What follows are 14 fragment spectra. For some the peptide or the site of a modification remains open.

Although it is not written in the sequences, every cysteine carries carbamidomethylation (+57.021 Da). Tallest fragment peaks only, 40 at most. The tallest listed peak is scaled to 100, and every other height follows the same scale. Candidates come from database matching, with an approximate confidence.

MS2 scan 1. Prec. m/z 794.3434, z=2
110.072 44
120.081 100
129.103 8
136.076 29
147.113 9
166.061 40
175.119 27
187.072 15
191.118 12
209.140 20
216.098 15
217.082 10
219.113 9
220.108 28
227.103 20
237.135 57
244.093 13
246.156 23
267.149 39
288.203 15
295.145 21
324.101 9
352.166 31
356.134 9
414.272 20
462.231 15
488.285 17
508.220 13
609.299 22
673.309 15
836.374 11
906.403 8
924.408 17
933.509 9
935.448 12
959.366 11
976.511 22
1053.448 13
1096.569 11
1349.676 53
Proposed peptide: FFGLYCYQCNSK via the M+1 peak (prob. 0.75)
Neutral mass: 1586.672 Da (M+1 peak)
Assigned peaks:
147.11 y1 +K
508.22 y4 +CNS
959.37 y7 +CYQ
295.15 b2 +FF
352.17 b3 +G
129.10 y1-H2O
267.15 a2
120.08 imm F
136.08 imm Y

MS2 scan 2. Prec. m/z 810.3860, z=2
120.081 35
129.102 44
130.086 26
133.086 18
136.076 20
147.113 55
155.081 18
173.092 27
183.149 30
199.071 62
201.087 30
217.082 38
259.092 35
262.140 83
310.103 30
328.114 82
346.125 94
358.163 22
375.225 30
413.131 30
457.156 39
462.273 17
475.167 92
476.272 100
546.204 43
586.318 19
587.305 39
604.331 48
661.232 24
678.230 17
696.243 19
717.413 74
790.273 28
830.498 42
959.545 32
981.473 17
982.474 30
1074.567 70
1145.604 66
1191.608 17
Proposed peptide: (fo)-TSEEADELLQTLDK (prob. 0.90)
Modifications: formylation on the N-terminus
Precursor error: +0.0 ppm
Backbone bonds with an ion: 12 of 13
Neutral mass: 1618.757 Da
Assigned peaks:
147.11 y1 +K
262.14 y2 +D
375.23 y3 +L
476.27 y4 +T
604.33 y5 +Q
717.41 y6 +L
830.50 y7 +L
959.55 y8 +E
1074.57 y9 +D
1145.60 y10 +A
217.08 b2 +(fo)-TS
346.13 b3 +E
475.17 b4 +E
546.20 b5 +A
661.23 b6 +D
790.27 b7 +E
129.10 y1-H2O
130.09 y1-NH3
586.32 y5-H2O
587.31 y5-NH3
199.07 b2-H2O
328.11 b3-H2O
457.16 b4-H2O
173.09 int. EA-CO
201.09 int. EA
259.09 int. EE
358.16 int. DEL

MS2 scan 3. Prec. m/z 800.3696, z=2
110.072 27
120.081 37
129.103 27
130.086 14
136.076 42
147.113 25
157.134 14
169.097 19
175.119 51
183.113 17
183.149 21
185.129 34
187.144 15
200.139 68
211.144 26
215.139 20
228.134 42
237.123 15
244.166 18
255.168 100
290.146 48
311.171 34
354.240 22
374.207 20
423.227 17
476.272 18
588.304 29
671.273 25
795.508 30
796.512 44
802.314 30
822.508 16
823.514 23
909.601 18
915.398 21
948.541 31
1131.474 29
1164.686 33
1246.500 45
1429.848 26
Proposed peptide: (fo)-IIVDSEIMHEDDR (prob. 0.85)
Modifications: formylation on the N-terminus
Precursor error: +0.0 ppm
Backbone bonds with an ion: 8 of 12
Neutral mass: 1598.725 Da
Assigned peaks:
175.12 y1 +R
290.15 y2 +D
671.27 y5 +HED
802.31 y6 +M
915.40 y7 +I
1131.47 y9 +SE
1246.50 y10 +D
255.17 b2 +(fo)-II
354.24 b3 +V
110.07 imm H

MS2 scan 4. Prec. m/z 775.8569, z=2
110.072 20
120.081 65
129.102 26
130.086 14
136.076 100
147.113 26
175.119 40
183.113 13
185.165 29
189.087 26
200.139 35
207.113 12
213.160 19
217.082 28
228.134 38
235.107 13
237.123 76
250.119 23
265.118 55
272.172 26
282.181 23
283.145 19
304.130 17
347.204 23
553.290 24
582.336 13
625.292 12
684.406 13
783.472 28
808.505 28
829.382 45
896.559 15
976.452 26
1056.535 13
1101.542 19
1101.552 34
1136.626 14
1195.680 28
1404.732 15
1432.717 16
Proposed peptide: SEEDMNIEDLNLK via the M+1 peak (prob. 0.40)
Neutral mass: 1549.699 Da (M+1 peak)
Assigned peaks:
147.11 y1 +K
217.08 b2 +SE
129.10 y1-H2O
130.09 y1-NH3
189.09 a2

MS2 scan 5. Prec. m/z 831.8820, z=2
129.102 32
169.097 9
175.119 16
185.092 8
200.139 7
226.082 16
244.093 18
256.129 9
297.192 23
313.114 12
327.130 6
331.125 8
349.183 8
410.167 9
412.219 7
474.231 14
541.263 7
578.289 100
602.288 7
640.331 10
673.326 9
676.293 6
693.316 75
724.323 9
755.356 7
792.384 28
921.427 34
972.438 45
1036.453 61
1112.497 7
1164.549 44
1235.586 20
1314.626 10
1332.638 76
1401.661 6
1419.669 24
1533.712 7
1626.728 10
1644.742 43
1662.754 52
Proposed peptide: ENSPAKDEVN(deam)GTASSR (prob. 0.99)
Modifications: deamidation on N10
Precursor error: +0.1 ppm
Backbone bonds with an ion: 12 of 15
Neutral mass: 1661.749 Da
Assigned peaks:
175.12 y1 +R
349.18 y3 +SS
578.29 y6 +GTA
693.32 y7 +N(deam)
792.38 y8 +V
921.43 y9 +E
1036.45 y10 +D
1164.55 y11 +K
1235.59 y12 +A
1332.64 y13 +P
1419.67 y14 +S
1533.71 y15 +N
244.09 b2 +EN
331.13 b3 +S
676.29 y7-NH3
1314.63 y13-H2O
1401.66 y14-H2O
226.08 b2-H2O
313.11 b3-H2O
410.17 b4-H2O
724.32 b7-H2O
1662.75 precursor
169.10 int. PA
185.09 int. SP
200.14 int. AK
256.13 int. SPA
297.19 int. PAK
412.22 int. PAKD
541.26 int. PAKDE
640.33 int. PAKDEV

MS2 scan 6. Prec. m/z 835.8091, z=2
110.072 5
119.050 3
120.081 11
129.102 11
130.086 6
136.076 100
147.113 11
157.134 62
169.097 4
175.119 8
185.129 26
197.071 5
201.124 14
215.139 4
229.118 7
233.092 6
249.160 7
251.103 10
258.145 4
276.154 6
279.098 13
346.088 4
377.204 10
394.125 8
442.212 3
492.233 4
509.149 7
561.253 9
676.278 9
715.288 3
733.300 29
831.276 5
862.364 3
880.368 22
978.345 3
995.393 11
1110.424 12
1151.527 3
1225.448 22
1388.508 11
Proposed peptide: ALYDDDFGDS(ph)DTEK (prob. 0.98)
Modifications: phosphorylation on S10
Precursor error: +0.2 ppm
Backbone bonds with an ion: 7 of 13
Neutral mass: 1669.604 Da
Assigned peaks:
147.11 y1 +K
276.15 y2 +E
377.20 y3 +T
492.23 y4 +D
831.28 y7 +GDS(ph)
978.35 y8 +F
185.13 b2 +AL
129.10 y1-H2O
130.09 y1-NH3
258.15 y2-H2O
561.25 y5-H3PO4
676.28 y6-H3PO4
733.30 y7-H3PO4
880.37 y8-H3PO4
995.39 y9-H3PO4
1110.42 y10-H3PO4
1225.45 y11-H3PO4
1388.51 y12-H3PO4
157.13 a2
251.10 int. YD-CO
279.10 int. YD
346.09 int. DDD
394.13 int. YDD
509.15 int. YDDD
120.08 imm F
136.08 imm Y

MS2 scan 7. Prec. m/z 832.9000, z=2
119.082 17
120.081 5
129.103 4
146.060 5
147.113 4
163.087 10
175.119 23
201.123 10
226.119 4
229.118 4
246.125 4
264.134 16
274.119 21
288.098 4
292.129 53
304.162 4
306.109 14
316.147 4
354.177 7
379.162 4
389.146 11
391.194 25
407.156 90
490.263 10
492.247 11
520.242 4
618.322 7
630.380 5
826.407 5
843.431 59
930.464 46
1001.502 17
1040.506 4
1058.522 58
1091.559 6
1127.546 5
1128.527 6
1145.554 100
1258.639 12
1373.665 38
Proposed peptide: TW(kyn)DISGASPQQVSER (prob. 0.90)
Modifications: oxidation to kynurenine on W2
Precursor error: +3.2 ppm
Backbone bonds with an ion: 12 of 14
Neutral mass: 1663.785 Da
Assigned peaks:
175.12 y1 +R
304.16 y2 +E
391.19 y3 +S
490.26 y4 +V
618.32 y5 +Q
843.43 y7 +PQ
930.46 y8 +S
1001.50 y9 +A
1058.52 y10 +G
1145.55 y11 +S
1258.64 y12 +I
1373.67 y13 +D
292.13 b2 +TW(kyn)
407.16 b3 +D
520.24 b4 +I
826.41 y7-NH3
492.25 y9-H2O(2+)
1040.51 y10-H2O
1127.55 y11-H2O
1128.53 y11-NH3
274.12 b2-H2O
389.15 b3-H2O
264.13 a2
379.16 a3
201.12 int. IS
226.12 int. PQ
229.12 int. DI
306.11 int. W(kyn)D
354.18 int. PQQ

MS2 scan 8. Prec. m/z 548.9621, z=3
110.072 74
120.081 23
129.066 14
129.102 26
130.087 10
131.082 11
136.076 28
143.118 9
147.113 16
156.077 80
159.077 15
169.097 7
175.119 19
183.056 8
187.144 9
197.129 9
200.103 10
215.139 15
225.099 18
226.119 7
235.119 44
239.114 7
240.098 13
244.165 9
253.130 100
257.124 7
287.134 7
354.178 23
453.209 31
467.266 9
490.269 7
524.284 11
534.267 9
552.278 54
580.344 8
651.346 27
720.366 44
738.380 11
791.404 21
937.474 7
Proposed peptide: HSVEVVSAQQIITPH (prob. 0.99)
Modifications: none
Precursor error: +0.8 ppm
Backbone bonds with an ion: 11 of 14
Neutral mass: 1643.864 Da
Assigned peaks:
156.08 y1 +H
253.13 y2 +P
354.18 y3 +T
467.27 y4 +I
580.34 y5 +I
225.10 b2 +HS
453.21 b4 +VE
552.28 b5 +V
651.35 b6 +V
738.38 b7 +S
937.47 b9 +AQ
235.12 y2-H2O
534.27 b5-H2O
720.37 b7-H2O
791.40 b8-H2O
524.28 a5
131.08 int. SA-CO
159.08 int. SA
187.14 int. IT-CO
197.13 int. IT-H2O
200.10 int. AQ
215.14 int. IT
257.12 int. QQ
287.13 int. SAQ
110.07 imm H

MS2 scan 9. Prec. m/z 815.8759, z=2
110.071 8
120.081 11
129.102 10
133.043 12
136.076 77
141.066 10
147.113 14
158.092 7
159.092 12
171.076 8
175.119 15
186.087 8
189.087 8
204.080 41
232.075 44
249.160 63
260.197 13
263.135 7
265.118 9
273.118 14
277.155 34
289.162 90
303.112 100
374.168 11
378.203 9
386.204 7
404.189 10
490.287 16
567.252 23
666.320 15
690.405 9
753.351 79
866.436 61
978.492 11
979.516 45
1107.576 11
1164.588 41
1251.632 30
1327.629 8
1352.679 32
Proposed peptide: CAAYWCQSITELK via the M+1 peak (prob. 0.99)
Modifications: only the fixed ones
Backbone bonds with an ion: 7 of 12
Neutral mass: 1629.737 Da (M+1 peak)
Assigned peaks:
147.11 y1 +K
260.20 y2 +L
490.29 y4 +TE
690.41 y6 +SI
978.49 y8 +CQ
1327.63 y10 +YW
232.08 b2 +CA
303.11 b3 +A
129.10 y1-H2O
133.04 a1
204.08 a2
136.08 imm Y
159.09 imm W

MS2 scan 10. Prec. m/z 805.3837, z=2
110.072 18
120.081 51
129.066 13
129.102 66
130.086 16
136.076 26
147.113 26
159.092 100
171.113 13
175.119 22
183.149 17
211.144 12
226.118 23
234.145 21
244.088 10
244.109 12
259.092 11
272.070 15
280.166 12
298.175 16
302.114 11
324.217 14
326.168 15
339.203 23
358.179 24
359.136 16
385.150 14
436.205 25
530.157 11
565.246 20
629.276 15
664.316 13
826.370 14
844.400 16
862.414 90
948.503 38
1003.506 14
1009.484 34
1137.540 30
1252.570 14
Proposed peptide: LGWDGAFPTVESDSK via the M+1 peak (prob. 0.99)
Modifications: none
Backbone bonds with an ion: 11 of 14
Neutral mass: 1608.753 Da (M+1 peak)
Assigned peaks:
147.11 y1 +K
234.15 y2 +S
436.21 y4 +SD
565.25 y5 +E
664.32 y6 +V
862.41 y8 +PT
1009.48 y9 +F
1137.54 y11 +GA
1252.57 y12 +D
171.11 b2 +LG
844.40 b8
129.10 y1-H2O
130.09 y1-NH3
129.07 int. GA
244.11 int. GW
280.17 int. PTV-H2O
298.18 int. PTV
302.11 int. WD
359.14 int. GWD
629.28 int. PTVESD
120.08 imm F
159.09 imm W

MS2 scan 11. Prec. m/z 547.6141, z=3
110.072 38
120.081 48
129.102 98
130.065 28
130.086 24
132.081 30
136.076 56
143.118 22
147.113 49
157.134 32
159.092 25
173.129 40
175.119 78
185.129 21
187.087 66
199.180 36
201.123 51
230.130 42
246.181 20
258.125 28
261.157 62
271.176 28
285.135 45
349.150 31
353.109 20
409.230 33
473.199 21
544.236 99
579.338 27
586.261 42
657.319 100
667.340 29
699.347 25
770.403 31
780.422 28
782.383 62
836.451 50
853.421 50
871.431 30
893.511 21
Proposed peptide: FHTEALTALLAD(-h2o)DNK (prob. 0.45); FHTEALTALLADD(-h2o)NK (prob. 0.45)
Same sequence; the site is what is uncertain.
Neutral mass: 1639.820 Da
Assigned peaks (top candidate):
147.11 y1 +K
261.16 y2 +N
473.20 y4 +D(-h2o)D
544.24 y5 +A
657.32 y6 +L
770.40 y7 +L
285.14 b2 +FH
586.26 b5 +TEA
699.35 b6 +L
871.43 b8 +TA
129.10 y1-H2O
130.09 y1-NH3
782.38 b7-H2O
853.42 b8-H2O
157.13 int. AL-CO
185.13 int. AL
110.07 imm H
120.08 imm F

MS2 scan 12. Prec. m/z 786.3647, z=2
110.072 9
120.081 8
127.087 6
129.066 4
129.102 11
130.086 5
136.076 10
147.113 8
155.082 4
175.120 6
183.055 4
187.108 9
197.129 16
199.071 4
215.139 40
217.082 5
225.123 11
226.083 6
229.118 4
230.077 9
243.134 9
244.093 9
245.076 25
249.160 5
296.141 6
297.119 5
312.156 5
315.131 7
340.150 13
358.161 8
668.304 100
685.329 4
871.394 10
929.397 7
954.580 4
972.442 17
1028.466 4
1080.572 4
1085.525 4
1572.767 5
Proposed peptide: DVNNVVSMSFSNEK via the M+2 peak (prob. 0.55); ELDEFYGSQGDRR (prob. 0.05)
The fragments do not clearly separate these candidates.
Neutral mass: 1570.715 Da (M+2 peak)
Assigned peaks (top candidate):
147.11 y1 +K
929.40 y8
1028.47 y9 +V
129.10 y1-H2O
130.09 y1-NH3
187.11 a2
120.08 imm F

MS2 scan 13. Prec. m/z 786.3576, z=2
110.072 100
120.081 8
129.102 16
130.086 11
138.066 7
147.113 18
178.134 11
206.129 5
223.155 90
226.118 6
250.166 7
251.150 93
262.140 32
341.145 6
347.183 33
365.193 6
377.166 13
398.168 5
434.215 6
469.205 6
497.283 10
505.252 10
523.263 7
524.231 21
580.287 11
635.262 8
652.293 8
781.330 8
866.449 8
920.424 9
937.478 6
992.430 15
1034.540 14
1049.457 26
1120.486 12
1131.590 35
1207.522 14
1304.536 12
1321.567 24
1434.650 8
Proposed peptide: HLNSAGPNEQFDDK (prob. 0.99)
Modifications: none
Precursor error: -0.4 ppm
Backbone bonds with an ion: 12 of 13
Neutral mass: 1570.701 Da
Assigned peaks:
147.11 y1 +K
262.14 y2 +D
377.17 y3 +D
524.23 y4 +F
652.29 y5 +Q
781.33 y6 +E
992.43 y8 +PN
1049.46 y9 +G
1120.49 y10 +A
1207.52 y11 +S
1321.57 y12 +N
1434.65 y13 +L
251.15 b2 +HL
365.19 b3 +N
523.26 b5 +SA
580.29 b6 +G
920.42 b9 +PNE
129.10 y1-H2O
130.09 y1-NH3
635.26 y5-NH3
1304.54 y12-NH3
347.18 b3-H2O
434.22 b4-H2O
505.25 b5-H2O
223.16 a2
226.12 int. AGP
341.15 int. PNE
398.17 int. GPNE
469.21 int. PNEQ
110.07 imm H
120.08 imm F

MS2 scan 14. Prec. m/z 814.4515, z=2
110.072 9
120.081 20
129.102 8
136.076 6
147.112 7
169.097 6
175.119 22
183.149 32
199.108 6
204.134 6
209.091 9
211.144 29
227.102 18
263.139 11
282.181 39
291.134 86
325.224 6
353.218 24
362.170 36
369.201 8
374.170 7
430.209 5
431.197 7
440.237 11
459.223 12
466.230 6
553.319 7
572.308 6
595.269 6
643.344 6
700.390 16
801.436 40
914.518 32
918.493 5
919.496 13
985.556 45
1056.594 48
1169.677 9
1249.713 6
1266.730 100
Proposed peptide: (fo)-YVAPLAALTFLAGHR (prob. 0.90)
Modifications: formylation on the N-terminus
Precursor error: +0.1 ppm
Backbone bonds with an ion: 12 of 14
Neutral mass: 1626.888 Da
Assigned peaks:
175.12 y1 +R
369.20 y3 +GH
440.24 y4 +A
553.32 y5 +L
700.39 y6 +F
801.44 y7 +T
914.52 y8 +L
985.56 y9 +A
1056.59 y10 +A
1169.68 y11 +L
1266.73 y12 +P
291.13 b2 +(fo)-YV
362.17 b3 +A
459.22 b4 +P
572.31 b5 +L
643.34 b6 +A
1249.71 y12-NH3
263.14 a2
169.10 int. AP
183.15 int. PL-CO
211.14 int. PL
282.18 int. APL
353.22 int. APLA
110.07 imm H
120.08 imm F
136.08 imm Y

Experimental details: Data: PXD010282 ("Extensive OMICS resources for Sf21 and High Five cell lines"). Organisms in this study: Spodoptera frugiperda and Trichoplusia ni. Protein cleavage by trypsin. Charge deconvolution was applied to those fragments whose charge was readable.